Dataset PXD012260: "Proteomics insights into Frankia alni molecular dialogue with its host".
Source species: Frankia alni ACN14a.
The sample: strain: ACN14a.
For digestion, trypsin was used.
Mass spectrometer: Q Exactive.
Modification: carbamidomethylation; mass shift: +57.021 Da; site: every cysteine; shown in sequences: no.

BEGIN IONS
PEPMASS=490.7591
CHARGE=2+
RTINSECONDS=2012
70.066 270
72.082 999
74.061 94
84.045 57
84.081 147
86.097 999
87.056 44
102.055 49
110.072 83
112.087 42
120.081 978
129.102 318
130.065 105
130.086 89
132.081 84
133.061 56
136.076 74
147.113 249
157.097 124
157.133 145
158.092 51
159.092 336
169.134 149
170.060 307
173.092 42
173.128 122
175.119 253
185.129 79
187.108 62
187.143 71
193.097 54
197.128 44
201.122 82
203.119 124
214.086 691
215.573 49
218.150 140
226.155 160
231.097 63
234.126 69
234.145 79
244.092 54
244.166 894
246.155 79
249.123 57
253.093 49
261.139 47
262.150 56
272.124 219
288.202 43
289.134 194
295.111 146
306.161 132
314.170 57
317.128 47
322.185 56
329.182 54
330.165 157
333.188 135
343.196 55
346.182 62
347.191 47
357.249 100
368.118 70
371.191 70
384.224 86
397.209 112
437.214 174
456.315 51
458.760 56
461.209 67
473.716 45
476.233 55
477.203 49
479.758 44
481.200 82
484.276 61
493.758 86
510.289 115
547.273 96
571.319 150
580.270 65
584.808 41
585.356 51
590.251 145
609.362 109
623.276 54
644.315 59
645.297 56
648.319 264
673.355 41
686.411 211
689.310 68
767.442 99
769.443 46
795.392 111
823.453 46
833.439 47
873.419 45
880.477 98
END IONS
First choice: FM(+15.99)TEVLPK (confident)
Chemical formula: C45H73N9O13S; Monoisotopic mass: 979.5049 Da; Bonds covered: 7 of 7; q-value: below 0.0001; From protein: Ribulose-phosphate 3-epimerase (rpe, Q0RF91); Organism: Frankia alni; Neutral mass: 979.504 Da; Residues the ladder does not order: none
Assignments: 147.113: y1 | 244.166: y2 | 357.249: y3 | 456.315: y4 | 585.356: y5 | 686.411: y6 | 833.439: y7 | 295.111: b2 | 129.102: y1-H2O | 130.086: y1-NH3 | 226.155: y2-H2O | 769.443: y7-CH4SO | 673.355: b6-CH4SO | 458.760: parent-CH4SO(2+) | 330.165: internal TEV | 477.203: internal M(+15.99)TEV | 70.066: Imm-P | 72.082: Imm-V | 74.061: Imm-T | 84.045: Imm-E-H2O | 84.081: Imm-K-NH3 | 86.097: Imm-L/I | 102.055: Imm-E | 120.081: Imm-F
Another precursor seems to contribute: VGDVVLYSK [z=2] - 157.097: b2 | 234.145: y2 | 272.124: b3 | 371.191: b4 | 397.209: y3 | 510.289: y4 | 609.362: y5 | 823.453: y7 | 880.477: y8